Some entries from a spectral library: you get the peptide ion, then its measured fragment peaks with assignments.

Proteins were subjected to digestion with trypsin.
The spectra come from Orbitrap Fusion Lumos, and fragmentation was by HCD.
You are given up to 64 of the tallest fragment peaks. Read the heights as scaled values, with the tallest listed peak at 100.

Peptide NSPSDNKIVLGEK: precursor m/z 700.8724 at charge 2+
110.072 5
112.051 21
115.051 4
120.081 4
129.066 5
129.103 29 y1-H2O+
130.087 9 y1-NH3+
136.076 5
147.113 21 y1+
157.061 11
157.098 5 SP-CO internal
173.449 3
174.088 30 a2+
175.120 5
185.093 7 SP internal
192.077 3
200.140 5
202.083 17 b2+
226.119 2
244.166 4
258.146 6 y2-H2O+
276.156 7 y2+
281.125 3 b3-H2O+
282.109 3 b3-NH3+
299.136 3 b3+
300.120 6 PSD internal
333.178 21 y3+
446.263 18 y4+
450.781 3 y8++
508.294 3 y9++
542.259 6 PSDNK internal
545.331 12 y5+
551.810 9 y10++
569.295 4
588.346 3
591.331 6 y11-H2O++
591.828 7 y11-NH3++
600.337 100 y11++
633.839 4
634.847 5 y12-H2O++
639.840 4
640.340 4
643.853 19 y12++
648.354 6
648.851 7
655.343 4 PSDNKI internal
658.416 8 y6+
683.356 3
683.854 5
691.869 10 precursor-H2O++
692.365 18 precursor-NH3++
698.329 3
754.412 6
786.509 5 y7+
856.419 4 b8+
865.451 5
867.495 7
900.553 9 y8+
916.451 3
955.489 3 b9+
1015.575 5 y9+
1053.559 3
1102.612 11 y10+
1199.665 20 y11+
Confidence in the match: 99%